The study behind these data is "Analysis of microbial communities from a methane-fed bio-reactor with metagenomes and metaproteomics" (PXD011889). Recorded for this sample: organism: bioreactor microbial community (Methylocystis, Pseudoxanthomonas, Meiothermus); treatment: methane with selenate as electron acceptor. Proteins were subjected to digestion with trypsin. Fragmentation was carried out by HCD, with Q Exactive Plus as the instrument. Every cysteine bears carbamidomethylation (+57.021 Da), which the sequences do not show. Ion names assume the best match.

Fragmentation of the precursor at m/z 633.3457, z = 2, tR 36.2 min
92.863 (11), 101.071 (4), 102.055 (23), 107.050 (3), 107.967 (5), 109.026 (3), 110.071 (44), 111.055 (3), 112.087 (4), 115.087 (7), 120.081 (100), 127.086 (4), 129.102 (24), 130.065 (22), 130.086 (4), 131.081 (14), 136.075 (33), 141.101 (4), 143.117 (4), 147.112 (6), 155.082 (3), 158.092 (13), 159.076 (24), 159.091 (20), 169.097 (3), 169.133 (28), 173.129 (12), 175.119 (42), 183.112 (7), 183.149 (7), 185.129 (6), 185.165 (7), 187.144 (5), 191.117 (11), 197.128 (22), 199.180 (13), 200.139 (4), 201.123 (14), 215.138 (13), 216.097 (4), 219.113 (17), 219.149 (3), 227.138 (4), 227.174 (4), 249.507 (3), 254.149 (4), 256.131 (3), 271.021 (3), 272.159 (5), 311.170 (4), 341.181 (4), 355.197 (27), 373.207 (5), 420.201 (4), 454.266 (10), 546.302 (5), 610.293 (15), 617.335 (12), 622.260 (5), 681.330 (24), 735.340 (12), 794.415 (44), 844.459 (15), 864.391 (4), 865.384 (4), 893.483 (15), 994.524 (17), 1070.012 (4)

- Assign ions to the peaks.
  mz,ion
175.119,y1
610.293,y6
681.330,y7
794.415,y8
893.483,y9
994.524,y10
159.076,b2
272.159,b3
373.207,b4
158.092,y1-NH3
254.149,b3-H2O
355.197,b4-H2O
454.266,b5-H2O
131.081,a2
216.097,internal-TGG
112.087,imm(R-NH3)
136.075,imm(Y)

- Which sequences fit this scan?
  SALTVLATGGYGR, 99%

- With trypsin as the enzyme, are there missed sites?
  Missed sites: 0.

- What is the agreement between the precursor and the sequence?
  Against the calculated m/z of 633.3461, the error is -0.6 ppm.